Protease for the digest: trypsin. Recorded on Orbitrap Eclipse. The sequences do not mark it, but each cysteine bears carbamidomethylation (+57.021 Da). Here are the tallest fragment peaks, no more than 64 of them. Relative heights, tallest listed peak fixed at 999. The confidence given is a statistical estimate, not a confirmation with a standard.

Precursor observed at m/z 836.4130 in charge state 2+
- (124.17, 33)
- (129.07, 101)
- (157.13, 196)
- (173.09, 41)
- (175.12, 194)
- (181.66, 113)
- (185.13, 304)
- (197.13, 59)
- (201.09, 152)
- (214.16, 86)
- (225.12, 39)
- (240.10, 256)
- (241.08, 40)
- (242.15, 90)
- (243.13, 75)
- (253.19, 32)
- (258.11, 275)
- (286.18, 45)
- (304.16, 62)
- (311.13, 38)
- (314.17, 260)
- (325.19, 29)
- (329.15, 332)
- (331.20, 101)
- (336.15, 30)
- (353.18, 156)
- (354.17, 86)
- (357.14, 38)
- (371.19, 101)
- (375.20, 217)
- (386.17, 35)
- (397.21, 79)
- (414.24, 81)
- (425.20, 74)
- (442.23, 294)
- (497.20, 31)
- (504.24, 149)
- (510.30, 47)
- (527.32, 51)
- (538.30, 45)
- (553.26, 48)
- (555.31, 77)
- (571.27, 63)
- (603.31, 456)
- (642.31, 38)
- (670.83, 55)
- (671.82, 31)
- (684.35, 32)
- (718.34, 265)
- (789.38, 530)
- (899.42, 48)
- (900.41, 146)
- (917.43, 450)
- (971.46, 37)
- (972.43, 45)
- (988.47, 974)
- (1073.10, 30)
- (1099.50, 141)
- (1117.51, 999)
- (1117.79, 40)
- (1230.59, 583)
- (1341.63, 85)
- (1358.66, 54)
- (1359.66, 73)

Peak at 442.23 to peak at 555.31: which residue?
Measured gap 113.08 versus residue mass 113.08: a match to leucine or isoleucine (L/I).

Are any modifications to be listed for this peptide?
None to report.

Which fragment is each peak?
y_1 = 175.12, y_2 = 304.16, y_3 = 375.20, y_4 = 504.24, y_5 = 603.31, y_6 = 718.34, y_7 = 789.38, y_8 = 917.43, y_9 = 988.47, y_10 = 1117.51, y_11 = 1230.59, y_12 = 1358.66, b_2 = 185.13, b_3 = 314.17, b_4 = 442.23, b_5 = 555.31, b_6 = 684.35, y_8-H2O = 899.42, y_8-NH3 = 900.41, y_10-H2O = 1099.50, y_12-NH3 = 1341.63, y_12-H2O^2+ = 670.83, b_4-NH3 = 425.20, a_2 = 157.13, a_3 = 286.18, a_4 = 414.24, a_5 = 527.32, internal AE-CO = 173.09, internal AE = 201.09, internal QL-CO = 214.16, internal LE-H2O = 225.12, internal EQ-H2O = 240.10, internal QL = 242.15, internal LE = 243.13, internal EQ = 258.11, internal AEQ-H2O = 311.13, internal AEQ = 329.15, internal EQL-H2O = 353.18, internal EQL = 371.19, internal AQAD = 386.17, y_12 isotope = 1359.66

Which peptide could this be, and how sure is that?
1. IAEQLEAQADVEAER	confident